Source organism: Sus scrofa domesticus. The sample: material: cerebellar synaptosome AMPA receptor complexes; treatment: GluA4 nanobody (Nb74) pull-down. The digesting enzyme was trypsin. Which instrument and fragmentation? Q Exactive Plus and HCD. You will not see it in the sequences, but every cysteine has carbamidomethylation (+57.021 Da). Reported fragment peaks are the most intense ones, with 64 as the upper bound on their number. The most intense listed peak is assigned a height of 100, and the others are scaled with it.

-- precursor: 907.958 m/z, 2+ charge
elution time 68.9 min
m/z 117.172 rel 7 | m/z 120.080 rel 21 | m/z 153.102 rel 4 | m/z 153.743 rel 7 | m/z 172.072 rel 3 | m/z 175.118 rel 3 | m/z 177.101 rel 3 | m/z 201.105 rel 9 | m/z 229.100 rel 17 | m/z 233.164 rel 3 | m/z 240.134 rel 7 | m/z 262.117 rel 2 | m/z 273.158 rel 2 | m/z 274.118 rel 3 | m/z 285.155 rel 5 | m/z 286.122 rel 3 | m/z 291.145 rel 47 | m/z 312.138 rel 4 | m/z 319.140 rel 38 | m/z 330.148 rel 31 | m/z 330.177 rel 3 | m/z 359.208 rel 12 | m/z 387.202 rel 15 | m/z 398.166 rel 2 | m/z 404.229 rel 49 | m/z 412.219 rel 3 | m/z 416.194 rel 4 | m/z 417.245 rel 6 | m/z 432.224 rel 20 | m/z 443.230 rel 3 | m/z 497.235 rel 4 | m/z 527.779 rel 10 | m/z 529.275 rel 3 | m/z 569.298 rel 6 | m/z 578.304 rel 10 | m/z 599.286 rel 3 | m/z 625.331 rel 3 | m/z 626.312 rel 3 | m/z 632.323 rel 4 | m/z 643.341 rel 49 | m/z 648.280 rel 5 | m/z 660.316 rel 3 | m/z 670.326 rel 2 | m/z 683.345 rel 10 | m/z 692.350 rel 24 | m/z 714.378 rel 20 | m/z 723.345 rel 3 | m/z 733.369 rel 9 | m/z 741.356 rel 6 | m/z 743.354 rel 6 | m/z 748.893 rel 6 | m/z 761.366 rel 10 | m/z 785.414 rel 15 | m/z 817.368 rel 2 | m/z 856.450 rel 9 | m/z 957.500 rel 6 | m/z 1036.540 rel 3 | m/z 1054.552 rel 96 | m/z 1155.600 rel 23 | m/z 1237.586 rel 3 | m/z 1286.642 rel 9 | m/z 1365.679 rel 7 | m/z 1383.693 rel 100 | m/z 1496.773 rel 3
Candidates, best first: {"GGGFLPMTPTAAAPEGNVK": "very high, 99%"}
Formula: C80H127N21O25S
Theoretical neutral mass: 1813.9033 Da
Precursor neutral mass: 1813.901 Da
Order not fixed by the main ion series: P14-E15, G16-K19
Marked peaks:
m/z 120.080: Imm-F
m/z 172.072: b3
m/z 201.105: int PM-CO
m/z 229.100: int PM
m/z 240.134: int AAP
m/z 262.117: int GGF
m/z 291.145: a4
m/z 312.138: int PMT-H2O
m/z 319.140: b4
m/z 330.148: int PMT
m/z 398.166: int PEGN
m/z 404.229: a5
m/z 412.219: int PTAAA
m/z 417.245: y4
m/z 432.224: b5
m/z 443.230: int LPMT
m/z 497.235: int PEGNV
m/z 527.779: y11++
m/z 529.275: b6
m/z 569.298: y12-H2O++
m/z 578.304: y12++
m/z 599.286: int PMTPTA
m/z 625.331: y6-H2O
m/z 626.312: y6-NH3
m/z 632.323: a7
m/z 643.341: y6
m/z 660.316: b7
m/z 683.345: y14-H2O++
m/z 692.350: y14++
m/z 714.378: y7
m/z 733.369: a8
m/z 743.354: b8-H2O
m/z 748.893: y15++
m/z 761.366: b8
m/z 785.414: y8
m/z 856.450: y9
m/z 957.500: y10
m/z 1036.540: y11-H2O
m/z 1054.552: y11
m/z 1155.600: y12
m/z 1286.642: y13
m/z 1365.679: y14-H2O
m/z 1383.693: y14
m/z 1496.773: y15